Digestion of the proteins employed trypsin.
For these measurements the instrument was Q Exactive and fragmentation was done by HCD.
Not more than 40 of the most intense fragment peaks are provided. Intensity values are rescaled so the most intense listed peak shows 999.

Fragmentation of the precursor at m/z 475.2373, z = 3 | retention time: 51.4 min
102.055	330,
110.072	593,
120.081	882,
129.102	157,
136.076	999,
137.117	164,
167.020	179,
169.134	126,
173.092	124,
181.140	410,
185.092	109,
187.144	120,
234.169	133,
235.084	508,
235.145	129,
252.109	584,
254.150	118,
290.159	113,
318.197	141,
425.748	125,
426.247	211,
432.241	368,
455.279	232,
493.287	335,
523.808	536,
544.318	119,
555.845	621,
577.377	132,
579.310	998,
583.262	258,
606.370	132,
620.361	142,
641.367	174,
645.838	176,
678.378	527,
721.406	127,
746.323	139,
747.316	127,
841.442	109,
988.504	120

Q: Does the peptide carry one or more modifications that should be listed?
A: Modified: yes (a heavy SILAC label on R11).

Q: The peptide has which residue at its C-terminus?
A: R = arginine.

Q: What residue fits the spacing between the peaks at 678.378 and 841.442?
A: The spacing of 163.064 matches tyrosine (Y), whose residue mass is 163.063.

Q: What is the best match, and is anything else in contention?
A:
1) NHPSFYVFNHR[+6.0201] (confident, 99%)

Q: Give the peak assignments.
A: 110.072 = Imm-H | 120.081 = Imm-F | 136.076 = Imm-Y | 181.140 = y1+ | 185.092 = PS internal | 235.084 = b2-NH3+ | 252.109 = b2+ | 290.159 = y4++ | 318.197 = y2+ | 432.241 = y3+ | 579.310 = y4+ | 583.262 = b5+ | 678.378 = y5+ | 746.323 = b6+ | 841.442 = y6+ | 988.504 = y7+

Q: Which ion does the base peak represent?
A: The identity of the m/z 136.076 peak is Imm-Y: the immonium ion of tyrosine.

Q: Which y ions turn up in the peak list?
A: y1, y2, y3, y4, y5, y6 and y7.

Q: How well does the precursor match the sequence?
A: The error is +0.9 ppm relative to the theoretical m/z of 475.2369.

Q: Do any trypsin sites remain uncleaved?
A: No missed cleavages.